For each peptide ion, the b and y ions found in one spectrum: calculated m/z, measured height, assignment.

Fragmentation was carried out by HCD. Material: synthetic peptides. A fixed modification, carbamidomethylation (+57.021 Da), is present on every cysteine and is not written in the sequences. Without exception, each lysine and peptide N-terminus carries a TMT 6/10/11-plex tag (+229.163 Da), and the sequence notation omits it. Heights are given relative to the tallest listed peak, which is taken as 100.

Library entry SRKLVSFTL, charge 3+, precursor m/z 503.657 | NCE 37
132.102 : 77 (y1)
233.150 : 77 (y2)
237.155 : 8 (b2(2+))
472.326 : 17 (b4(2+))
518.834 : 50 (y7(2+))
521.860 : 22 (b5(2+))
565.377 : 100 (b6(2+))
638.911 : 70 (b7(2+))
689.435 : 28 (b8(2+))

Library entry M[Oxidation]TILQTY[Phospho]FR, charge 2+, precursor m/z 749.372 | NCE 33
175.119 : 100 (y1)
322.187 : 14 (y2)
377.206 : 58 (b1)
478.253 : 28 (b2)
565.217 : 21 (y3)
591.337 : 49 (b3)
666.265 : 47 (y4)
704.421 : 30 (b4)
794.323 : 13 (y5)
832.480 : 31 (b5)
907.407 : 76 (y6)
933.528 : 17 (b6)
1020.491 : 70 (y7)
1121.539 : 72 (y8)
1176.557 : 8 (b7)
1323.626 : 9 (b8)

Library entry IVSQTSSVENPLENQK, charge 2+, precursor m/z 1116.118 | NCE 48
343.254 : 100 (b1)
376.276 : 21 (y1)
442.323 : 43 (b2)
504.334 : 9 (y2)
529.355 : 21 (b3)
618.377 : 8 (y3)
657.413 : 15 (b4)
747.420 : 5 (y4)
758.461 : 8 (b5)
845.493 : 6 (b6)
932.525 : 6 (b7)
957.557 : 4 (y6)
1031.593 : 1 (b8)
1160.636 : 2 (b9)

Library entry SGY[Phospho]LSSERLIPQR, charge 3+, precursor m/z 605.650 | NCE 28
175.119 : 55 (y1)
200.619 : 4 (y3(2+))
303.178 : 2 (y2)
317.202 : 6 (b1)
374.224 : 3 (b2)
391.753 : 59 (y6(2+))
400.230 : 80 (y3)
456.275 : 17 (y7(2+))
499.791 : 30 (y8(2+))
513.314 : 16 (y4)
543.307 : 7 (y9(2+))
595.276 : 41 (b8(2+))
617.253 : 5 (b3)
626.398 : 21 (y5)
651.818 : 25 (b9(2+))
708.360 : 100 (b10(2+))
730.337 : 6 (b4)
749.874 : 6 (y12(2+))
817.369 : 7 (b5)
820.916 : 34 (b12(2+))
1033.444 : 5 (b7)

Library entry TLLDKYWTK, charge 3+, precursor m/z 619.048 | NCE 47
331.218 : 100 (b1)
376.276 : 76 (y1)
444.302 : 66 (b2)
477.323 : 69 (y2)
515.339 : 18 (b5(2+))
557.386 : 30 (b3)
592.366 : 16 (y5(2+))
596.871 : 7 (b6(2+))
649.879 : 3 (y6(2+))
663.403 : 47 (y3)
672.413 : 90 (b4)
706.421 : 5 (y7(2+))
826.466 : 25 (y4)

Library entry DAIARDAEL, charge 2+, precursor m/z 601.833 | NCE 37
132.102 : 13 (y1)
261.145 : 3 (y2)
332.182 : 1 (y3)
345.197 : 62 (b1)
378.732 : 30 (b5(2+))
416.234 : 33 (b2)
436.245 : 100 (b6(2+))
471.764 : 18 (b7(2+))
529.318 : 75 (b3)
536.285 : 81 (b8(2+))
600.355 : 49 (b4)
603.310 : 6 (y5)
674.347 : 15 (y6)
787.431 : 9 (y7)
858.468 : 62 (y8)

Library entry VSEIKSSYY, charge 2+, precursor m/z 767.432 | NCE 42
182.081 : 1 (y1)
329.239 : 36 (b1)
345.145 : 2 (y2)
416.271 : 26 (b2)
508.331 : 10 (b5(2+))
545.313 : 100 (b3)
551.847 : 12 (b6(2+))
595.363 : 10 (b7(2+))
658.397 : 36 (b4)
676.895 : 2 (b8(2+))
876.466 : 24 (y5)
989.551 : 9 (y6)
1118.593 : 3 (y7)
1205.625 : 12 (y8)

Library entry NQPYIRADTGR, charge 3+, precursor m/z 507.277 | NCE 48
175.119 : 43 (y1)
232.140 : 7 (y2)
333.188 : 86 (y3)
338.180 : 1 (y6(2+))
344.213 : 44 (b1)
394.722 : 2 (y7(2+))
448.215 : 8 (y4)
472.272 : 100 (b2)
476.254 : 2 (y8(2+))
501.290 : 3 (b6(2+))
519.252 : 17 (y5)
524.780 : 6 (y9(2+))
569.324 : 4 (b3)
588.810 : 2 (y10(2+))
594.322 : 10 (b8(2+))
673.357 : 2 (b10(2+))
732.388 : 11 (b4)
845.472 : 2 (b5)